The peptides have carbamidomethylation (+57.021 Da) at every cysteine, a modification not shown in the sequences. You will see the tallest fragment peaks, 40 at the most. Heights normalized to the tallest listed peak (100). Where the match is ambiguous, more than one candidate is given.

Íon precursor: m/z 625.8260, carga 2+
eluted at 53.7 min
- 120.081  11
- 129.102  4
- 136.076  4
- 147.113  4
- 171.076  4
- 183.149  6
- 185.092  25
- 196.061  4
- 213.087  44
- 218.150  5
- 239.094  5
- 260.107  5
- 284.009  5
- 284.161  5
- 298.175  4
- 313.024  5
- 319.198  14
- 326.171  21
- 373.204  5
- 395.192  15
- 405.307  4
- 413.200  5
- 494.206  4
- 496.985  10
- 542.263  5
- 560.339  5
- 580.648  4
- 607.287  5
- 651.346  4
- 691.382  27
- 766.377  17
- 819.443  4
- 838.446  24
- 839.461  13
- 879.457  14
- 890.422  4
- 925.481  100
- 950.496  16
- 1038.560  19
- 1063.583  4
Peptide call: DPISFMQLTAK
Probability: 99%
Other possibilities: none close
Formula: C56H91N13O17S
Theoretical neutral mass: 1249.6377 Da
Precursor mass error: -0.2 ppm
Share of listed intensity explained: 70%
Protein match: Coatomer subunit beta (COPB1, P53618)
Position in protein: 669-679
Neutral mass: 1249.637 Da
Assignments:
- 120.081  11 "Imm-F"
- 129.102  4 "y1-H2O"
- 136.076  4 "unknown"
- 147.113  4 "y1"
- 171.076  4 "unknown"
- 183.149  6 "unknown"
- 185.092  25 "a2"
- 196.061  4 "unknown"
- 213.087  44 "b2"
- 218.150  5 "y2"
- 239.094  5 "unknown"
- 260.107  5 "int MQ"
- 284.009  5 "unknown"
- 284.161  5 "unknown"
- 298.175  4 "a3"
- 313.024  5 "unknown"
- 319.198  14 "y3"
- 326.171  21 "b3"
- 373.204  5 "unknown"
- 395.192  15 "b4-H2O"
- 405.307  4 "unknown"
- 413.200  5 "b4"
- 494.206  4 "int SFMQ"
- 496.985  10 "unknown"
- 542.263  5 "b5-H2O"
- 560.339  5 "y5"
- 580.648  4 "unknown"
- 607.287  5 "unknown"
- 651.346  4 "unknown"
- 691.382  27 "y6"
- 766.377  17 "unknown"
- 819.443  4 "unknown"
- 838.446  24 "y7"
- 839.461  13 "unknown"
- 879.457  14 "unknown"
- 890.422  4 "unknown"
- 925.481  100 "y8"
- 950.496  16 "unknown"
- 1038.560  19 "y9"
- 1063.583  4 "unknown"

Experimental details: Derived from Homo sapiens. The experiment used HCD for fragmentation.